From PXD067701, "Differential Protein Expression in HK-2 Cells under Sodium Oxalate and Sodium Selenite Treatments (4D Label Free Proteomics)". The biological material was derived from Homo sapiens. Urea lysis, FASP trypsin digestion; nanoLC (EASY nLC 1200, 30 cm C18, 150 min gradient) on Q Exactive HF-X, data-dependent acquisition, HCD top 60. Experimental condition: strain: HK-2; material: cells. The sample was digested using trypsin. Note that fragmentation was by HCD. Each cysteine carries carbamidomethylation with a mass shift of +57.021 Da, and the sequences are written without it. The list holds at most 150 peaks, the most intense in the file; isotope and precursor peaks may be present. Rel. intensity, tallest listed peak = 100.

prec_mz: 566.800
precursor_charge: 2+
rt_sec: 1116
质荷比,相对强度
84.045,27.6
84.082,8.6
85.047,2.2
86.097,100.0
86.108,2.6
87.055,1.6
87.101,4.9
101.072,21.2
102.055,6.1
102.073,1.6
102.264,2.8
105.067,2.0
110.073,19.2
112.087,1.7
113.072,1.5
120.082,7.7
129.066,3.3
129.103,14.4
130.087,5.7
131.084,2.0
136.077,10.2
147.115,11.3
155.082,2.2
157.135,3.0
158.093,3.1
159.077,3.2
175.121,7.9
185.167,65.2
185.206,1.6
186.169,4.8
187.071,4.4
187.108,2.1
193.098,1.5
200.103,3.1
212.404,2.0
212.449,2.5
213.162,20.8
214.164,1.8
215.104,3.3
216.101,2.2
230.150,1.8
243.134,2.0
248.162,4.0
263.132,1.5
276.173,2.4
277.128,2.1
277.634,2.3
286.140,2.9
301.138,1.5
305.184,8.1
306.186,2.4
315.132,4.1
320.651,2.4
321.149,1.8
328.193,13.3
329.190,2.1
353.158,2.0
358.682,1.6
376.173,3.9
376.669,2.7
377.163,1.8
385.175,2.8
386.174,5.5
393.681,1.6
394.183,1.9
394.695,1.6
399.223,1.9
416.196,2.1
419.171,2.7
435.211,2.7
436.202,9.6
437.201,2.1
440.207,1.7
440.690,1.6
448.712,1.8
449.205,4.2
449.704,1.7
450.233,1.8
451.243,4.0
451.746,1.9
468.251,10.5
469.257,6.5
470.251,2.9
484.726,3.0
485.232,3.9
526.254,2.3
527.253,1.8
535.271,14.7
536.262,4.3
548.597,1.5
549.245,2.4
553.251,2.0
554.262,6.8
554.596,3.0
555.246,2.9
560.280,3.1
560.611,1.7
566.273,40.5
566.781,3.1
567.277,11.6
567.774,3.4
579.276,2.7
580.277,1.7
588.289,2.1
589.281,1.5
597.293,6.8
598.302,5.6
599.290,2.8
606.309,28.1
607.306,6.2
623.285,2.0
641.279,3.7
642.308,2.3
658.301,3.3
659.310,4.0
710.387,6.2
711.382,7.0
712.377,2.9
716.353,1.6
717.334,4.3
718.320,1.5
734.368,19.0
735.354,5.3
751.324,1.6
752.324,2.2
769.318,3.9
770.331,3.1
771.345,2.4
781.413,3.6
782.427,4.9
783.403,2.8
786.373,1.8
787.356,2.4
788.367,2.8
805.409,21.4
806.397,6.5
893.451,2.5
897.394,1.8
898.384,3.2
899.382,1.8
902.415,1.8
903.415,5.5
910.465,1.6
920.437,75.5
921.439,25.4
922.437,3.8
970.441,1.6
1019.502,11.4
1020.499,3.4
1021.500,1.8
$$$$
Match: IVDAQAVCTR
Est. probability: 0.99
Chemical formula: C46H81N15O16S | Calculated monoisotopic mass: 1131.5706 Da | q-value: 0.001 | Organism: Homo sapiens | Specificity: one end was not made by the enzyme | Order taken from the database: none
Peak annotations:
86.097 → immonium L/I
920.437 → y8
185.167 → a2
606.309 → y5
84.045 → immonium Q-NH3
921.439 → y8 13C
805.409 → y7
101.072 → immonium Q
213.162 → b2
734.368 → y6
535.271 → y4
328.193 → b3
1019.502 → y9
436.202 → y3
175.121 → y1
903.415 → y8-NH3
386.174 → internal DAQA
87.101 → immonium L/I 13C
186.169 → a2 13C
187.071 → internal DA
315.132 → internal DAQ
922.437 → y8 13C2
1020.499 → y9 13C
215.104 → internal VD
159.077 → internal DA-CO
158.093 → y1-NH3
200.103 → internal AQ
286.140 → internal VDA
419.171 → y3-NH3
276.173 → y2
85.047 → immonium Q-NH3 13C
187.108 → internal VD-CO
902.415 → y8-H2O
1021.500 → y9 13C2
214.164 → b2 13C
112.087 → immonium R-NH3
394.695 → y7-NH3 2+
358.682 → y6-H2O 2+
716.353 → y6-H2O
589.281 → y5-NH3